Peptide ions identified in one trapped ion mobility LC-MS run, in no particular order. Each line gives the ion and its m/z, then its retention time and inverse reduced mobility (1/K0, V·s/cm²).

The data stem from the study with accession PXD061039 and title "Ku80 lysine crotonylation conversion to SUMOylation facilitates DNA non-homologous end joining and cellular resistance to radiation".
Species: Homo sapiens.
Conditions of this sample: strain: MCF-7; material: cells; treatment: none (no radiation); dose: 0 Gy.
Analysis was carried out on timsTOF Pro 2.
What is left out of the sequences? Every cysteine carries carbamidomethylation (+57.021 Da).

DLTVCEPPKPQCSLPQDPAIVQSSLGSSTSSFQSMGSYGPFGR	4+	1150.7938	74.7	0.990
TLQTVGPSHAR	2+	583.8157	4.5	0.939
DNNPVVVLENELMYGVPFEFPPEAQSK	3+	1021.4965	88.6	1.058
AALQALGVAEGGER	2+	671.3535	28.3	0.971
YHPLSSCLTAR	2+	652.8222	12.5	0.968
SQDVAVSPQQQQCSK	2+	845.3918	6.8	1.062
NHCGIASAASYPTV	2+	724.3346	26.2	1.041
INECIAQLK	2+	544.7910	20.4	0.900
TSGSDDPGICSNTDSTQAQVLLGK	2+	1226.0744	38.6	1.300
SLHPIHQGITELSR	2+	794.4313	14.9	1.074
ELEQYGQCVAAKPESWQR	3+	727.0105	27.8	0.929
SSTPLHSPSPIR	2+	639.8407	10.3	0.956
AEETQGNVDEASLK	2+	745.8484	10.0	1.024
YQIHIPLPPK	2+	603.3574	38.0	0.931
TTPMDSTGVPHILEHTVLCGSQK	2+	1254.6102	49.5	1.313
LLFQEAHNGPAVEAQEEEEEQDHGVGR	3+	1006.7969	31.2	1.143
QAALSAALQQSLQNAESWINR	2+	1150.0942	81.7	1.251
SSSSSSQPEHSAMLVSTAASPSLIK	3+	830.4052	31.9	1.116
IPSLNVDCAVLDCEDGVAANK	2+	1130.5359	56.2	1.251